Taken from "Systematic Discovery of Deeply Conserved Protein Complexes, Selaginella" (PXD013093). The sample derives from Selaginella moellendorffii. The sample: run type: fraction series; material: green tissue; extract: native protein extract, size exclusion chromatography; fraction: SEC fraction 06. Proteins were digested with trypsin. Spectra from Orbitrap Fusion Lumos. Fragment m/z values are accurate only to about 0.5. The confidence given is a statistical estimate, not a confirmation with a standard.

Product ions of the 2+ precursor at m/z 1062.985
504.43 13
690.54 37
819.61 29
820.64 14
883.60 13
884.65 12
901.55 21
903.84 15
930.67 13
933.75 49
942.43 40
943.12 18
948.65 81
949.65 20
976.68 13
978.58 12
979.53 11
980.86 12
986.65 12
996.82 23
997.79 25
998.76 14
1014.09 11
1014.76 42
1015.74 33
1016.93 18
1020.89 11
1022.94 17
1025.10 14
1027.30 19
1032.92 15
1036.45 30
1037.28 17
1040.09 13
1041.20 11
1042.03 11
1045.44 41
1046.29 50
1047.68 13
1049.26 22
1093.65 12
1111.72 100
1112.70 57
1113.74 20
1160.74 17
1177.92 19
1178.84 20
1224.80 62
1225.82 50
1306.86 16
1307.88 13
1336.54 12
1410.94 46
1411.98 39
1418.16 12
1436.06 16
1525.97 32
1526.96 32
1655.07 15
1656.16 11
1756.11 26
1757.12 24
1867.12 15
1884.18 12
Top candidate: LQQTEDWLYEEGEDEIK
ID confidence: 99%
Elemental formula: C93H137N21O36
Monoisotopic mass: 2123.9535 Da
Share of listed intensity explained: 62%
Bond coverage: 11 of 16
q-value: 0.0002
Precursor neutral mass: 2123.955 Da
Order not shown by the fragments: L1-Q2, G12-E13, D14-K17
Fragment matches: y4 (504.43); y6 (690.54); y7 (819.61); y7 M+1 (820.64); b7-H2O (883.60); b7 (901.55); y8-H2O (930.67); y15++ (942.43); y8 (948.65); y8 M+1 (949.65); y16-H2O++ or b8-NH3 (997.79); b8 (1014.76); b8 M+1 (1015.74); y9-H2O (1093.65); y9 (1111.72); y9 M+1 (1112.70); b9-NH3 (1160.74); b9 (1177.92); y10 (1224.80); y10 M+1 (1225.82); b10 (1306.86); b10 M+1 (1307.88); y11 (1410.94); y11 M+1 (1411.98); y12 (1525.97); y12 M+1 (1526.96); y13 (1655.07); y13 M+1 (1656.16); y14 (1756.11); y14 M+1 (1757.12); y15 (1884.18)